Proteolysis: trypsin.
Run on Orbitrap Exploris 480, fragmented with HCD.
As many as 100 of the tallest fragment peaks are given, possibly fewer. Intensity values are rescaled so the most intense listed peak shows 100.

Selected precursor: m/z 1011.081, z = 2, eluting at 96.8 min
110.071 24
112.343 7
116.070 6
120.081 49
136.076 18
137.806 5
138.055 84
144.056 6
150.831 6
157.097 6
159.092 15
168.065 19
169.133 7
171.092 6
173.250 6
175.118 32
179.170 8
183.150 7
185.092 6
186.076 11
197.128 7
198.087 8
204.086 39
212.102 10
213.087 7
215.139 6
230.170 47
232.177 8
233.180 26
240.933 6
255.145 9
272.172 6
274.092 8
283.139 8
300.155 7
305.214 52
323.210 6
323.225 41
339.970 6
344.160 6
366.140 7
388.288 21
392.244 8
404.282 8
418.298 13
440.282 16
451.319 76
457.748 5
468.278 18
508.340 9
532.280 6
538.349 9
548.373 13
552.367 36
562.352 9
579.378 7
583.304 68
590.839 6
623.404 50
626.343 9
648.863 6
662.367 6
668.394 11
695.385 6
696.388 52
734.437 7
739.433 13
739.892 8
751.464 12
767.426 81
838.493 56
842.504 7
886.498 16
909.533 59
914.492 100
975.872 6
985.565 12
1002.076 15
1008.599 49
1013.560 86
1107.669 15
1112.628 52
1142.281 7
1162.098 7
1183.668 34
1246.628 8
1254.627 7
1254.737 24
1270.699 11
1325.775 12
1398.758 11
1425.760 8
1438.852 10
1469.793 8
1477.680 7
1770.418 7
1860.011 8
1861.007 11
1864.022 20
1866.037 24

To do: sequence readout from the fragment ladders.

Charge 2+ and m/z 1011.081 put the neutral mass of the precursor at 2020.147 Da.

y ladder (C-terminus first), start = water + proton (19.018):
y1 451.319: +432.301 = K(+304.21)
y2 552.367: +101.048 = T
y3 623.404: +71.037 = A
y4 751.464: +128.060 = Q
y5 838.493: +87.029 = S
y6 909.533: +71.040 = A
y7 1008.599: +99.066 = V
y8 1107.669: +99.070 = V
y9 1254.737: +147.068 = F
y10 1325.775: +71.038 = A
y11 1438.852: +113.077 = L/I
Subtract the last y ion from the whole peptide (MH+): 582.30 = a gap that may be D + Y, or F + M, or M + M(+15.99), after taking off the terminal +304.21 (this step gives no order)

Take a proton (1.007) as the start and read the b series from the N-terminus:
b1 468.278: +467.271 = Y with the terminal +304.21
b2 583.304: +115.026 = D
b3 696.388: +113.084 = L/I
b4 767.426: +71.038 = A
b5 914.492: +147.066 = F
b6 1013.560: +99.068 = V
b7 1112.628: +99.068 = V
b8 1183.668: +71.040 = A
b9 1270.699: +87.031 = S
b10 1398.758: +128.059 = Q
b11 1469.793: +71.035 = A
Last b ion to MH+ minus water: 533.35 = a gap that may be K(+304.21) + T (this step gives no order)

For the matched peptide, [TMTpro]-YDLAFVVASQATK[TMTpro], the calculated mass is 2020.149 Da. Telling L from I takes more than these masses.

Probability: 0.99
Identified fragments:
ion	m/z
y1+	451.319
y2+	552.367
y3+	623.404
y4+	751.464
y5+	838.493
y6+	909.533
y7+	1008.599
y8+	1107.669
y9+	1254.737
y10+	1325.775
y11+	1438.852
b1+	468.278
b2+	583.304
b3+	696.388
b4+	767.426
b5+	914.492
b6+	1013.560
b7+	1112.628
b8+	1183.668
b9+	1270.699
b10+	1398.758
b11+	1469.793
y4-NH3+	734.437
a1+	440.282
a3+	668.394
a4+	739.433
a5+	886.498
a6+	985.565
p-H2O++	1002.076
int. DLA	300.155
immonium F	120.081
immonium Y	136.076
tag ion	305.214